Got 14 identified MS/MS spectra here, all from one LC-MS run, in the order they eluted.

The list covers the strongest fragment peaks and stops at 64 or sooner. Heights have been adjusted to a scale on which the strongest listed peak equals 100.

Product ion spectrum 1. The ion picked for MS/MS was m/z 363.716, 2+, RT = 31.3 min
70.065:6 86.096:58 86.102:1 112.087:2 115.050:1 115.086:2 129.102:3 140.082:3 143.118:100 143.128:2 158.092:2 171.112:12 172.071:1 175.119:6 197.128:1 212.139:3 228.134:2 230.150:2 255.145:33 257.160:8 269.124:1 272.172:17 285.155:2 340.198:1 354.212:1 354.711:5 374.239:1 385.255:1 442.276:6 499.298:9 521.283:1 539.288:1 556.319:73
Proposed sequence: GLGGGIPR - high
Explained intensity: 94%
Annotated peaks:
| m/z | ion |
|---|---|
| 70.065 | Imm-P |
| 86.096 | Imm-L/I |
| 112.087 | Imm-R-NH3 |
| 115.050 | int. GG |
| 143.118 | a2 |
| 158.092 | y1-NH3 |
| 171.112 | b2 |
| 172.071 | int. GGG |
| 175.119 | y1 |
| 228.134 | b3 |
| 255.145 | y2-NH3 |
| 257.160 | a4 |
| 272.172 | y2 |
| 285.155 | b4 |
| 354.711 | p-H2O(2+) |
| 385.255 | y3 |
| 442.276 | y4 |
| 499.298 | y5 |
| 539.288 | y6-NH3 |
| 556.319 | y6 |

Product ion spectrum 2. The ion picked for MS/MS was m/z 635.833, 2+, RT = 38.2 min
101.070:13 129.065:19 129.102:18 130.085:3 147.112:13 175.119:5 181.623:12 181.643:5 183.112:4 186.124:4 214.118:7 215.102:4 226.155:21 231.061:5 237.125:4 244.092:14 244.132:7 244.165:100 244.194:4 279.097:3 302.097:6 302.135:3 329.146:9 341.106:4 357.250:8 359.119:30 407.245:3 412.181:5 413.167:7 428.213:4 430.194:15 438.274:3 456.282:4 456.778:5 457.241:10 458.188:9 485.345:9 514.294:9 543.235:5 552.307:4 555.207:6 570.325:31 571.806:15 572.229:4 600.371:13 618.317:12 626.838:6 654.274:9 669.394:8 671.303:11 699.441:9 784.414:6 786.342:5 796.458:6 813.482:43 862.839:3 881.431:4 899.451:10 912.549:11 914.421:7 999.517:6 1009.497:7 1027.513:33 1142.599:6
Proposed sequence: GADDVNVDKIPK - high
Explained intensity: 77%
Annotated peaks:
| m/z | ion |
|---|---|
| 101.070 | a2 |
| 129.065 | b2 |
| 129.102 | y1-H2O |
| 130.085 | y1-NH3 |
| 147.112 | y1 |
| 186.124 | int. VN-CO |
| 214.118 | int. VN |
| 215.102 | int. DV |
| 226.155 | y2-H2O |
| 231.061 | int. DD |
| 244.092 | b3 |
| 244.165 | y2 |
| 302.097 | int. ADD |
| 329.146 | int. DVN |
| 341.106 | b4-H2O |
| 357.250 | y3 |
| 359.119 | b4 |
| 407.245 | y7(2+) |
| 428.213 | int. DVNV |
| 430.194 | a5 |
| 456.282 | int. VDKI |
| 456.778 | y8(2+) |
| 457.241 | int. NVDK |
| 458.188 | b5 |
| 485.345 | y4 |
| 514.294 | y9(2+) |
| 555.207 | b6-NH3 |
| 571.806 | y10(2+) |
| 572.229 | b6 |
| 600.371 | y5 |
| 626.838 | p-H2O(2+) |
| 654.274 | b7-NH3 |
| 671.303 | b7 |
| 699.441 | y6 |
| 796.458 | y7-NH3 |
| 813.482 | y7 |
| 912.549 | y8 |
| 914.421 | b9 |
| 1009.497 | b10-H2O |
| 1027.513 | b10 |
| 1142.599 | y10 |

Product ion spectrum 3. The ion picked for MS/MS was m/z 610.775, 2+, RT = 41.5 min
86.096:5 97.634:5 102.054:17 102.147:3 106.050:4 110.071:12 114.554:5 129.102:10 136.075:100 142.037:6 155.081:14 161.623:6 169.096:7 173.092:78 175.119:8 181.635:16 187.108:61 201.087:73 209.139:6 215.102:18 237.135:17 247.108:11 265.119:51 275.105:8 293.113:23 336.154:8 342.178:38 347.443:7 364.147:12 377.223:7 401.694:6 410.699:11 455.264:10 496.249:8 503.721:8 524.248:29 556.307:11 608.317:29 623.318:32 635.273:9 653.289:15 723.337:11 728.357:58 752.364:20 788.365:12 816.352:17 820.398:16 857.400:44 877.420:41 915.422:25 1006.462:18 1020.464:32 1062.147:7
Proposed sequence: AEYEGDTLHVS - high
Explained intensity: 60%
Annotated peaks:
| m/z | ion |
|---|---|
| 86.096 | Imm-L/I |
| 102.054 | Imm-E |
| 106.050 | y1 |
| 110.071 | Imm-H |
| 136.075 | Imm-Y |
| 173.092 | a2 |
| 187.108 | y2-H2O |
| 201.087 | b2 |
| 209.139 | int. HV-CO |
| 237.135 | int. HV |
| 265.119 | int. EY-CO |
| 275.105 | int. EY-H2O |
| 293.113 | int. EY |
| 336.154 | a3 |
| 342.178 | y3 |
| 364.147 | b3 |
| 455.264 | y4 |
| 556.307 | y5 |
| 728.357 | y7 |
| 857.400 | y8 |
| 1020.464 | y9 |

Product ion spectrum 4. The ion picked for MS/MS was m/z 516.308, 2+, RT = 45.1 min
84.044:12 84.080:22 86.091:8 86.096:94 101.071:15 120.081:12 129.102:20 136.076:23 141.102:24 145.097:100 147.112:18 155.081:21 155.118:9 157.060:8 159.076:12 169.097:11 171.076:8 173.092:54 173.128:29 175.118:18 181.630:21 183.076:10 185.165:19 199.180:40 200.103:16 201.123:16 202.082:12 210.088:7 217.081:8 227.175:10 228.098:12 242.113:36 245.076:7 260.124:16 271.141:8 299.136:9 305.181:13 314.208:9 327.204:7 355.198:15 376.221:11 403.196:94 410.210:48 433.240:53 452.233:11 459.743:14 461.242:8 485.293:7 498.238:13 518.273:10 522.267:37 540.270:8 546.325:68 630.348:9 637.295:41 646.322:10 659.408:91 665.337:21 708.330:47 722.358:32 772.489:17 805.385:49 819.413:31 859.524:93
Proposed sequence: TASIILGAGTK - high
Explained intensity: 53%
Annotated peaks:
| m/z | ion |
|---|---|
| 84.080 | Imm-K-NH3 |
| 86.096 | Imm-L/I |
| 129.102 | y1-H2O |
| 145.097 | a2 |
| 147.112 | y1 |
| 155.081 | b2-H2O |
| 159.076 | int. AS |
| 173.092 | b2 |
| 173.128 | int. SI-CO |
| 199.180 | int. II-CO |
| 201.123 | int. SI |
| 227.175 | int. II |
| 242.113 | b3-H2O |
| 260.124 | b3 |
| 305.181 | y3 |
| 314.208 | int. SII |
| 355.198 | b4-H2O |
| 376.221 | y4 |
| 433.240 | y5 |
| 546.325 | y6 |
| 659.408 | y7 |
| 772.489 | y8 |
| 859.524 | y9 |

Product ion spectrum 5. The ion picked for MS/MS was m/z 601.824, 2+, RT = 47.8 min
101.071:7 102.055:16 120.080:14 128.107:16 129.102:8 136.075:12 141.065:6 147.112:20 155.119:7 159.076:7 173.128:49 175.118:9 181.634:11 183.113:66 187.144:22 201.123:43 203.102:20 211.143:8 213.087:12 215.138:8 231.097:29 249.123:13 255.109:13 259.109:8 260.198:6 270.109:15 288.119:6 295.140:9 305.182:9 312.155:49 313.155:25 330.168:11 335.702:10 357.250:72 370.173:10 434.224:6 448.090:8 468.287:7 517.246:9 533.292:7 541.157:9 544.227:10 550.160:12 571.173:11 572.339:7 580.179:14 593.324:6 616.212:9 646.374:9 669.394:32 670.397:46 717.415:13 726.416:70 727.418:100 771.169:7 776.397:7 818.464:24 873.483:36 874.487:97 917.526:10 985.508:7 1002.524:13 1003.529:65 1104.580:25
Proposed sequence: VTEFGPSQPLK - high
Explained intensity: 41%
Annotated peaks:
| m/z | ion |
|---|---|
| 101.071 | Imm-Q |
| 102.055 | Imm-E |
| 120.080 | Imm-F |
| 129.102 | y1-H2O |
| 147.112 | y1 |
| 173.128 | a2 |
| 183.113 | b2-H2O |
| 201.123 | b2 |
| 260.198 | y2 |
| 312.155 | b3-H2O |
| 330.168 | b3 |
| 357.250 | y3 |
| 370.173 | int. GPSQ |
| 468.287 | y4-NH3 |
| 572.339 | y5 |
| 669.394 | y6 |
| 726.416 | y7 |
| 873.483 | y8 |
| 985.508 | y9-NH3 |
| 1002.524 | y9 |

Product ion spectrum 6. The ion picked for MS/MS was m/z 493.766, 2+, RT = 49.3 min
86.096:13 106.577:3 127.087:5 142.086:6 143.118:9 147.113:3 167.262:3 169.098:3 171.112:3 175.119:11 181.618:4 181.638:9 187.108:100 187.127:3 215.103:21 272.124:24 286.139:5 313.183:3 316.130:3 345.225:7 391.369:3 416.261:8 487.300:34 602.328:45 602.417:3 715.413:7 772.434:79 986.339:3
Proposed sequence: DVGLDAAAVR - high
Explained intensity: 87%
Annotated peaks:
| m/z | ion |
|---|---|
| 86.096 | Imm-L/I |
| 143.118 | int. GL-CO |
| 171.112 | int. GL |
| 175.119 | y1 |
| 187.108 | a2 |
| 215.103 | b2 |
| 272.124 | b3 |
| 286.139 | int. GLD |
| 345.225 | y3 |
| 416.261 | y4 |
| 487.300 | y5 |
| 602.328 | y6 |
| 715.413 | y7 |
| 772.434 | y8 |

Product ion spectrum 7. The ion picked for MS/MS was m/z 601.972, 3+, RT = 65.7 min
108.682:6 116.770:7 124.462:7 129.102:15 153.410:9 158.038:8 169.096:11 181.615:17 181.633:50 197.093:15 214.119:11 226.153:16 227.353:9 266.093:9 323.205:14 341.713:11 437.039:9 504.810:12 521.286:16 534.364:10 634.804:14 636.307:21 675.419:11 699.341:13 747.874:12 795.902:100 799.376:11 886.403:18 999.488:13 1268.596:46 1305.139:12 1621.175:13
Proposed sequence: VNPPKPGDISYDQFAR - fairly high
Explained intensity: 49%
Annotated peaks:
| m/z | ion |
|---|---|
| 197.093 | b2-NH3 |
| 214.119 | b2 |
| 521.286 | y4 |
| 634.804 | y11(2+) |
| 636.307 | y5 |
| 795.902 | y14(2+) |
| 799.376 | y6 |
| 886.403 | y7 |
| 999.488 | y8 |
| 1268.596 | y11 |

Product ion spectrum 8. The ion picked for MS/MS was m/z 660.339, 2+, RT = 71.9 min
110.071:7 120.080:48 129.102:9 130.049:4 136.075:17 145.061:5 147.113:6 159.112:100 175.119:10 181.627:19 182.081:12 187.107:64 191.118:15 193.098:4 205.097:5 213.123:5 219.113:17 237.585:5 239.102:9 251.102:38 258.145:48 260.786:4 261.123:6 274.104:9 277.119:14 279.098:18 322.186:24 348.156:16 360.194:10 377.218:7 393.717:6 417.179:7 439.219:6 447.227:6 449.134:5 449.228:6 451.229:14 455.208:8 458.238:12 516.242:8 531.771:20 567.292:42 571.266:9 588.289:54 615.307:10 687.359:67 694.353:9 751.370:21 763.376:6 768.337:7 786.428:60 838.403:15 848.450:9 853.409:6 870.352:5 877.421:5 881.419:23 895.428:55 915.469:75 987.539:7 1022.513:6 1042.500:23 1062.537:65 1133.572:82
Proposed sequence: SVAFEVVHEFR - high
Explained intensity: 68%
Annotated peaks:
| m/z | ion |
|---|---|
| 110.071 | Imm-H |
| 120.080 | Imm-F |
| 159.112 | a2 |
| 175.119 | y1 |
| 187.107 | b2 |
| 191.118 | int. AF-CO |
| 219.113 | int. AF |
| 258.145 | b3 |
| 277.119 | int. FE |
| 322.186 | y2 |
| 348.156 | int. AFE |
| 393.717 | y6(2+) |
| 447.227 | int. VAFE |
| 449.228 | y7-H2O(2+) |
| 451.229 | y3 |
| 458.238 | y7(2+) |
| 516.242 | b5-H2O |
| 531.771 | y8(2+) |
| 567.292 | y9(2+) |
| 571.266 | y4-NH3 |
| 588.289 | y4 |
| 615.307 | b6-H2O |
| 687.359 | y5 |
| 786.428 | y6 |
| 915.469 | y7 |
| 1062.537 | y8 |
| 1133.572 | y9 |

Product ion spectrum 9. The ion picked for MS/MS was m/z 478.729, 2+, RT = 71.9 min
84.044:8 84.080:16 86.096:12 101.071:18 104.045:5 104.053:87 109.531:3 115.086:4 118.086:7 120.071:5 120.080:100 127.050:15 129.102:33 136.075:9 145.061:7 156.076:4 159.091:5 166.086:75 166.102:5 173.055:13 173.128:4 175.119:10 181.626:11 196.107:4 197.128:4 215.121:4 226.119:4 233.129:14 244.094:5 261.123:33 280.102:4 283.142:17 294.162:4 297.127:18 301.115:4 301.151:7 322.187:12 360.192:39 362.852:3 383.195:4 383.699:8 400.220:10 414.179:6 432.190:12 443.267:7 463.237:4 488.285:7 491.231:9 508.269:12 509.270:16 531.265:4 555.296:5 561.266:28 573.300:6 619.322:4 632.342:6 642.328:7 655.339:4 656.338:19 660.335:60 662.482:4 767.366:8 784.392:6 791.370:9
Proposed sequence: DGKPYVMF - fairly high
Explained intensity: 62%
Annotated peaks:
| m/z | ion |
|---|---|
| 84.080 | Imm-K-NH3 |
| 104.053 | Imm-M |
| 120.080 | Imm-F |
| 136.075 | Imm-Y |
| 145.061 | a2 |
| 166.086 | y1 |
| 173.055 | b2 |
| 233.129 | int. PY-CO |
| 261.123 | int. PY |
| 283.142 | b3-H2O |
| 297.127 | y2 |
| 301.151 | b3 |
| 360.192 | int. PYV |
| 488.285 | int. KPYV |
| 491.231 | int. PYVM |
| 561.266 | b5 |
| 632.342 | a6 |
| 642.328 | b6-H2O |
| 660.335 | b6 |
| 791.370 | b7 |

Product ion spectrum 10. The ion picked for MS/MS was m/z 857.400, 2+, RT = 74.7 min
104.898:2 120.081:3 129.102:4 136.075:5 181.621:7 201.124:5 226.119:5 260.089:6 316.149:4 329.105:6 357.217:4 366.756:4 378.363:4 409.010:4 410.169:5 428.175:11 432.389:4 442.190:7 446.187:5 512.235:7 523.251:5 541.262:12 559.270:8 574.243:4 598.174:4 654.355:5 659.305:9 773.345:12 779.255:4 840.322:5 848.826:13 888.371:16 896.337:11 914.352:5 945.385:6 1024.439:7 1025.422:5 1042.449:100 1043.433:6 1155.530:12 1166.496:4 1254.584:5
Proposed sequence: LSDGSVIPGN[Deamidated]NFSYDK - fairly high; else LSDGSVIPGNN[Deamidated]FSYDK - very low
Localization is not certain.
Explained intensity: 65%
Annotated peaks (top candidate):
| m/z | ion |
|---|---|
| 120.081 | Imm-F |
| 129.102 | y1-H2O |
| 136.075 | Imm-Y |
| 201.124 | b2 |
| 260.089 | int. SDG |
| 316.149 | b3 |
| 442.190 | b5-H2O |
| 512.235 | y4 |
| 541.262 | b6-H2O |
| 559.270 | b6 |
| 659.305 | y5 |
| 773.345 | y6 |
| 888.371 | y7 |
| 945.385 | y8 |
| 1024.439 | y9-H2O |
| 1025.422 | y9-NH3 |
| 1042.449 | y9 |
| 1155.530 | y10 |
| 1254.584 | y11 |

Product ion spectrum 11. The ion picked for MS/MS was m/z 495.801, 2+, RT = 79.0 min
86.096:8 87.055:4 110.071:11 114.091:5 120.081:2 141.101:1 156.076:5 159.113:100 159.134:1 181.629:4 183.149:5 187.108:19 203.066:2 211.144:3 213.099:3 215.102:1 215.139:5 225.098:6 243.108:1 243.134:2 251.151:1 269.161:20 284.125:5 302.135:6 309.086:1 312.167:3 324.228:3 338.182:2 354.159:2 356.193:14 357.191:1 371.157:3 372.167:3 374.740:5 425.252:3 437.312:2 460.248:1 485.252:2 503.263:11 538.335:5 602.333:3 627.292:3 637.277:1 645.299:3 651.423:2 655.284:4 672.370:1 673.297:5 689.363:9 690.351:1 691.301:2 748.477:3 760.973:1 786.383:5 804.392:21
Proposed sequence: LEPIIIVGH - fairly high
Explained intensity: 16%
Annotated peaks:
| m/z | ion |
|---|---|
| 86.096 | Imm-L/I |
| 110.071 | Imm-H |
| 156.076 | y1 |
| 213.099 | y2 |
| 215.139 | a2 |
| 243.134 | b2 |
| 312.167 | y3 |
| 374.740 | y7(2+) |
| 425.252 | y4 |
| 538.335 | y5 |
| 651.423 | y6 |
| 748.477 | y7 |

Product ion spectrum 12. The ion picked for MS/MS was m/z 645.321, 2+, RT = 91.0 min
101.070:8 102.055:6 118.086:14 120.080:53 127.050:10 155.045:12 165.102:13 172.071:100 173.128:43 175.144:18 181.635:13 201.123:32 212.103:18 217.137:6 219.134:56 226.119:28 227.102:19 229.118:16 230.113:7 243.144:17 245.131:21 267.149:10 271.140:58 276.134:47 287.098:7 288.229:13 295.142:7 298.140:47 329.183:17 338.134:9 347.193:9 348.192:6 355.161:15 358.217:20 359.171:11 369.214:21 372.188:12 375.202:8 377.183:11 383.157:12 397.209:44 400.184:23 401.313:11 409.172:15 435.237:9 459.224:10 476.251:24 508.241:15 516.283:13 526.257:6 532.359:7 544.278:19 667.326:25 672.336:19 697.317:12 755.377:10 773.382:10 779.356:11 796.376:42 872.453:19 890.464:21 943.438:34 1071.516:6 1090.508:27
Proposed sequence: GNVEPEAVFQTV - high
Explained intensity: 68%
Annotated peaks:
| m/z | ion |
|---|---|
| 101.070 | Imm-Q |
| 102.055 | Imm-E |
| 118.086 | y1 |
| 120.080 | Imm-F |
| 155.045 | b2-NH3 |
| 172.071 | b2 |
| 201.123 | y2-H2O |
| 212.103 | int. QT-H2O |
| 219.134 | y2 |
| 227.102 | int. EP |
| 229.118 | int. VE |
| 230.113 | int. QT |
| 243.144 | a3 |
| 271.140 | b3 |
| 276.134 | int. FQ |
| 298.140 | int. PEA |
| 329.183 | y3-H2O |
| 347.193 | y3 |
| 359.171 | int. FQT-H2O |
| 372.188 | a4 |
| 375.202 | int. VFQ |
| 377.183 | int. FQT |
| 383.157 | b4-NH3 |
| 397.209 | int. PEAV |
| 400.184 | b4 |
| 476.251 | y4-H2O |
| 544.278 | int. PEAVF |
| 672.336 | int. PEAVFQ |
| 697.317 | b7 |
| 779.356 | b8-NH3 |
| 796.376 | b8 |
| 872.453 | y8-H2O |
| 890.464 | y8 |
| 943.438 | b9 |
| 1071.516 | b10 |

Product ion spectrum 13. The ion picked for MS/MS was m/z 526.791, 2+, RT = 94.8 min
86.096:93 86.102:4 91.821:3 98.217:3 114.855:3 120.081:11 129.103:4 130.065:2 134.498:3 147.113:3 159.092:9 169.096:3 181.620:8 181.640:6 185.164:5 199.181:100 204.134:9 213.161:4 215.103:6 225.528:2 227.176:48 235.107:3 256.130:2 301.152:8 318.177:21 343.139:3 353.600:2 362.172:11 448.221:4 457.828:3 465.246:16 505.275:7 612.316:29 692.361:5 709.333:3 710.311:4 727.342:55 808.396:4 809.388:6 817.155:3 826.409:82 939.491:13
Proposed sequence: LLVDFFNGK - high
Explained intensity: 88%
Annotated peaks:
| m/z | ion |
|---|---|
| 86.096 | Imm-L/I |
| 120.081 | Imm-F |
| 129.103 | y1-H2O |
| 147.113 | y1 |
| 185.164 | int. LV-CO |
| 199.181 | a2 |
| 204.134 | y2 |
| 213.161 | int. LV |
| 215.103 | int. VD |
| 227.176 | b2 |
| 301.152 | y3-NH3 |
| 318.177 | y3 |
| 362.172 | int. VDF |
| 448.221 | y4-NH3 |
| 465.246 | y4 |
| 612.316 | y5 |
| 709.333 | y6-H2O |
| 710.311 | y6-NH3 |
| 727.342 | y6 |
| 808.396 | y7-H2O |
| 809.388 | y7-NH3 |
| 826.409 | y7 |
| 939.491 | y8 |

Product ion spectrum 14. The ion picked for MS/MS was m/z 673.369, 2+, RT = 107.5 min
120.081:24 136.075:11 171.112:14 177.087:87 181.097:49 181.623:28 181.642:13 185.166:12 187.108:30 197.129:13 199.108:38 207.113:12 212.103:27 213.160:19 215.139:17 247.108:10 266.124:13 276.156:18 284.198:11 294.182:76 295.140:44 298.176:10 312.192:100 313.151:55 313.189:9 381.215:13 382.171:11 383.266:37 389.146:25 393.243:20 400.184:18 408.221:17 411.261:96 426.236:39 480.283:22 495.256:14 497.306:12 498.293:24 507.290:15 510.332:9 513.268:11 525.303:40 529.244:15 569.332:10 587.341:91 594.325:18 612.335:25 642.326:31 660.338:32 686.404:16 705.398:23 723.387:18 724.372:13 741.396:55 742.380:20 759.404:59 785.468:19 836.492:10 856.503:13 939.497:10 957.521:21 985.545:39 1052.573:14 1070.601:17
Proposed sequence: FSPNTLVPTIVSA - fairly high
Explained intensity: 60%
Annotated peaks:
| m/z | ion |
|---|---|
| 120.081 | Imm-F |
| 177.087 | y2 |
| 207.113 | a2 |
| 276.156 | y3 |
| 294.182 | int. PTI-H2O |
| 295.140 | int. PNT-H2O |
| 298.176 | int. VPT |
| 312.192 | int. PTI |
| 313.151 | int. PNT |
| 400.184 | int. SPNT |
| 411.261 | int. TLVP |
| 426.236 | int. PNTL |
| 498.293 | int. PTIVS |
| 525.303 | int. PNTLV |
| 529.244 | b5-H2O |
| 569.332 | y6-H2O |
| 587.341 | y6 |
| 642.326 | b6-H2O |
| 660.338 | b6 |
| 686.404 | y7 |
| 741.396 | b7-H2O |
| 742.380 | b7-NH3 |
| 759.404 | b7 |
| 939.497 | b9-H2O |
| 957.521 | b9 |
| 1052.573 | b10-H2O |
| 1070.601 | b10 |

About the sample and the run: The sample was taken from Arabidopsis thaliana. The sample: genotype: DCS2 overexpression (YFP tag); treatment: immunoprecipitation bait DCS2 (YFP tag). The digestion used trypsin. MS/MS on Orbitrap Fusion, fragmentation by HCD.